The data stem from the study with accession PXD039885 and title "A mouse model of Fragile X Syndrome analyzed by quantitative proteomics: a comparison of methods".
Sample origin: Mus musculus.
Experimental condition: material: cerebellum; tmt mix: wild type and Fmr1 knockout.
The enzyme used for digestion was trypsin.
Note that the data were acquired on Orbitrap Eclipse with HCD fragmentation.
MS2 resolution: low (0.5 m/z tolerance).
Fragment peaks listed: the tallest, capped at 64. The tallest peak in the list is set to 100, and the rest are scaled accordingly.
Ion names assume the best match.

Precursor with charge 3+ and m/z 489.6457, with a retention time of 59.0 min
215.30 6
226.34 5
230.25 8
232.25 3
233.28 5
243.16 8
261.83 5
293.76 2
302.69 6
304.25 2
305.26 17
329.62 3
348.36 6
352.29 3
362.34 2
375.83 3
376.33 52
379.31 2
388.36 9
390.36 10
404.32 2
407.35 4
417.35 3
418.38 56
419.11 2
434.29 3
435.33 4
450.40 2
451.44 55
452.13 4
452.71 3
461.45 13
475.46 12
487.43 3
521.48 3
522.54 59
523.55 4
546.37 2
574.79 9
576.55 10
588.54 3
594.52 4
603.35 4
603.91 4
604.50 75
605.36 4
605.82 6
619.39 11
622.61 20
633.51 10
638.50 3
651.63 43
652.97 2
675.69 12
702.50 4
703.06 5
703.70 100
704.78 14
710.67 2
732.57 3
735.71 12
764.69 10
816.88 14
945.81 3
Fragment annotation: 390.36 a1 | 418.38 b1 | 451.44 y1 | 522.54 y2 | 523.55 y2 M+1 | 576.55 a2 | 604.50 b2 | 605.36 b2 M+1 | 633.51 y3-H2O | 651.63 y3 | 675.69 a3 | 703.70 b3 | 704.78 b3 M+1 | 764.69 y4 | 816.88 b4 | 945.81 b5
Candidate: (+304.21)-LWVIEAK(+304.21) - probable
Modifications: a TMTpro tag on the N-terminus and a TMTpro tag on K7 | Precursor mass error: -0.1 ppm | Intensity explained: 62% | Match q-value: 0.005 | Protein match: Disabled homolog 2-interacting protein (Dab2ip, Q3UHC7) | Order not shown by the fragments: none